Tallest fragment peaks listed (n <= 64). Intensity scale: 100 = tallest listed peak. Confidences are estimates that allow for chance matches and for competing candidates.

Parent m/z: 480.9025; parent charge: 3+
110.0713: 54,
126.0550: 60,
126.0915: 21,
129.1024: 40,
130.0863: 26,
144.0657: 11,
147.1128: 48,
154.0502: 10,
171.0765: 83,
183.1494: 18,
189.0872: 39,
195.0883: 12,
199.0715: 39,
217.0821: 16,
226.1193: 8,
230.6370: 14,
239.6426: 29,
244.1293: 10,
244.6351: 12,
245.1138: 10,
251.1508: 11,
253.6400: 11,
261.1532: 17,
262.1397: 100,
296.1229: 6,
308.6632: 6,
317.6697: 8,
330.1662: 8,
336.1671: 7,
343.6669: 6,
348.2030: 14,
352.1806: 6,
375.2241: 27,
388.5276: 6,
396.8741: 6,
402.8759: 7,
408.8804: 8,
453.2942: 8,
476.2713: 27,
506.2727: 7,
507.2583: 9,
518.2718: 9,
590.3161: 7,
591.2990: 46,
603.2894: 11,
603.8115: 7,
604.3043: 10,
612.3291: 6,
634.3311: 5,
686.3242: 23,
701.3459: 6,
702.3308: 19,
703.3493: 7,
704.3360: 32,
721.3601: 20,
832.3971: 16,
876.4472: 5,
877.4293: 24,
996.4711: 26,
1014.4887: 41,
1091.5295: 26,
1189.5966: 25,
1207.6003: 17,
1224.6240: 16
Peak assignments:
H immonium	110.0713
y1-H2O	129.1024
y1-NH3	130.0863
y1	147.1128
a2	189.0872
int. HG	195.0883
b2-H2O	199.0715
b2	217.0821
y2-H2O	244.1293
y2-NH3	245.1138
int. LH	251.1508
y2	262.1397
b3-H2O	296.1229
int. N[Deamidated]TI	330.1662
int. PLH	348.2030
y3	375.2241
y11+++	408.8804
y4	476.2713
int. PLHGT	506.2727
y5	591.2990
b6-H2O	603.2894
y11-H2O++	603.8115
y11-NH3++	604.3043
int. PLHGTQ	634.3311
y6-H2O	701.3459
y6-NH3	702.3308
b7-H2O	704.3360
b8-H2O	832.3971
y8	877.4293
y9-H2O	996.4711
y9	1014.4887
y11-NH3	1207.6003
y11	1224.6240
Top hit: ESPLHGTQN[Deamidated]TIN[Deamidated]K
Confidence: confident, 98%
Chemical formula: C60H97N17O24
Theoretical neutral mass: 1439.6892 Da
Precursor error: -2.5 ppm
Share of listed intensity explained: 61%
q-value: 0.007
Neutral mass: 1439.686 Da
Residues the ladder does not order: E1-S2, P3-L4, G6-Q8

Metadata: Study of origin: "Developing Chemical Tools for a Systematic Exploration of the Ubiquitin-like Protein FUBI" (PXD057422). The biological source of the sample is Homo sapiens. Experimental condition: strain: HEK293T; material: cell lysate pulldown; extract: neutravidin affinity pulldown. Peptides were generated by digestion with trypsin. Spectrometer: Orbitrap Exploris 480. Charge deconvolution was applied to those fragments whose charge was readable.